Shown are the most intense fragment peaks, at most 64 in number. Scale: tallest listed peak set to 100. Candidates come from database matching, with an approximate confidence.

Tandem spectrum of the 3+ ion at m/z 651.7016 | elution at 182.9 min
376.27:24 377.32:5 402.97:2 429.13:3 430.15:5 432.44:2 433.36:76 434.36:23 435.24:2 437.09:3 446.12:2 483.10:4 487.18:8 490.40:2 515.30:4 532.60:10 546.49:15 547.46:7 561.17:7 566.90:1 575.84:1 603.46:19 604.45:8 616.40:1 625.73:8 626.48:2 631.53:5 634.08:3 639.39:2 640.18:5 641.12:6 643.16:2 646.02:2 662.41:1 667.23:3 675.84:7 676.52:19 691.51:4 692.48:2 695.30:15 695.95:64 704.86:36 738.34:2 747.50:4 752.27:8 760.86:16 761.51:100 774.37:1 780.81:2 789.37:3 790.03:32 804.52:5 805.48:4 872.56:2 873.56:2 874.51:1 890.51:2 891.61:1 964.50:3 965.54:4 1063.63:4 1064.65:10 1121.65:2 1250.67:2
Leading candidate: [TMT6plex]-SFNILC[Carbamidomethyl]VGETGIGK[TMT6plex] [99%]
Mods: a TMT 6/10/11-plex tag on the N-terminus, carbamidomethylation on C6 and a TMT 6/10/11-plex tag on K14
Elemental formula: C81[13C]8H147N19[15N]2O25S
Precursor mass error: +1.2 ppm
Precursor neutral mass: 1952.083 Da
Termini: one end was not made by the enzyme
Order not fixed by the main ion series: S1-I4, G8-E9
Peaks accounted for: 433.36 -> y2, 376.27 -> y1, 434.36 -> y2 iso1, 603.46 -> y4, 760.86 -> b12++, 546.49 -> y3, 695.30 -> b11-H2O++, 532.60 -> b7++, 487.18 -> y8-NH3++, 625.73 -> b9++, 604.45 -> y4 iso1, 675.84 -> b10++, 547.46 -> y3 iso1, 804.52 -> b5, 377.32 -> y1 iso1, 1063.63 -> b7, 691.51 -> b4, 789.37 -> b13++, 964.50 -> b6, 873.56 -> y7-NH3, 874.51 -> y7-NH3 iso1

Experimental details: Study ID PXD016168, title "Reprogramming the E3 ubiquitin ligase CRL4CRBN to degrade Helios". Organism(s): Homo sapiens. The digesting enzyme was trypsin. Precursors were fragmented using CID; instrument: Orbitrap Fusion Lumos. Fragment m/z values are accurate only to about 0.5.